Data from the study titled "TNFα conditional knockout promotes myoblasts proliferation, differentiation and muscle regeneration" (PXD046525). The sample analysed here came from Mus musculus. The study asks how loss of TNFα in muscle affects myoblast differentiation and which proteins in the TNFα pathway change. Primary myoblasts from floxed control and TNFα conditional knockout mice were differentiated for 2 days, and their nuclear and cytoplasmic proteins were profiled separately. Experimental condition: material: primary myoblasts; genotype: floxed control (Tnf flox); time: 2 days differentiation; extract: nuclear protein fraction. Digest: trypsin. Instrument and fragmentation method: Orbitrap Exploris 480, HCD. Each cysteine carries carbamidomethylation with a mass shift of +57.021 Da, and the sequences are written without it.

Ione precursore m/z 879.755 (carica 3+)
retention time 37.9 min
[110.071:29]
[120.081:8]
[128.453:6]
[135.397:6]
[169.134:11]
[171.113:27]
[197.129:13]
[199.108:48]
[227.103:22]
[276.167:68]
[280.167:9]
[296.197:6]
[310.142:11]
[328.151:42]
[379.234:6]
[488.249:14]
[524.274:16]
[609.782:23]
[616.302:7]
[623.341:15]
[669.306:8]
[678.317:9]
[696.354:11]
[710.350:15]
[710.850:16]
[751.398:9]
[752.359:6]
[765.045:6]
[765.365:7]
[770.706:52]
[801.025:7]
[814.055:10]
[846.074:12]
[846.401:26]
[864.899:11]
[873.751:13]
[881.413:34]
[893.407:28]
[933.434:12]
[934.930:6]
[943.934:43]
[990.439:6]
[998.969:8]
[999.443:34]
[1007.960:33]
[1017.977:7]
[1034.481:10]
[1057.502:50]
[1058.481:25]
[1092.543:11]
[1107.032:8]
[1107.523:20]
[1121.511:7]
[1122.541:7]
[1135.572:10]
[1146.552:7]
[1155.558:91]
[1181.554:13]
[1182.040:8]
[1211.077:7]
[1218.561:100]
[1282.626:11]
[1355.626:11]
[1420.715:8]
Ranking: {"TPEPVVQTGPEFHPSTSTEQPDTR": "99%"}
Modified residues: none
Molecular formula: C113H173N31O42
Calculated monoisotopic mass: 2636.2354 Da
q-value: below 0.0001
From protein: Mediator of DNA damage checkpoint protein 1 (Mdc1, Q5PSV9)
Residues: 1252-1275
Residues the ladder does not order: P10-E11, T18-E19, P21-D22, T23-R24
Peak labels: 110.07 (imm(H)); 120.08 (imm(F)); 169.13 (int PV-CO); 171.11 (a2); 197.13 (int PV); 199.11 (b2); 227.10 (int PE); 276.17 (y2); 296.20 (int PVV); 310.14 (b3-H2O); 328.15 (b3); 488.25 (y4); 524.27 (b5); 609.78 (y11++); 616.30 (y5); 623.34 (b6); 669.31 (y12-H2O++); 678.32 (y12++); 710.35 (b13++); 710.85 (b13++ M+1); 751.40 (b7); 770.71 (y21+++); 846.07 (y23+++); 846.40 (y7); 864.90 (y15++); 873.75 (precursor-H2O+++); 893.41 (y16++); 933.43 (y8); 934.93 (y17-H2O++); 943.93 (y17++); 998.97 (y18-H2O++); 999.44 (y18-NH3++); 1007.96 (y18++); 1034.48 (y9); 1057.50 (y19++); 1107.03 (y20++); 1121.51 (y10); 1135.57 (b11); 1146.55 (y21-H2O++); 1155.56 (y21++); 1181.55 (b22++); 1211.08 (y22-H2O++); 1218.56 (y11); 1282.63 (b12); 1355.63 (y12)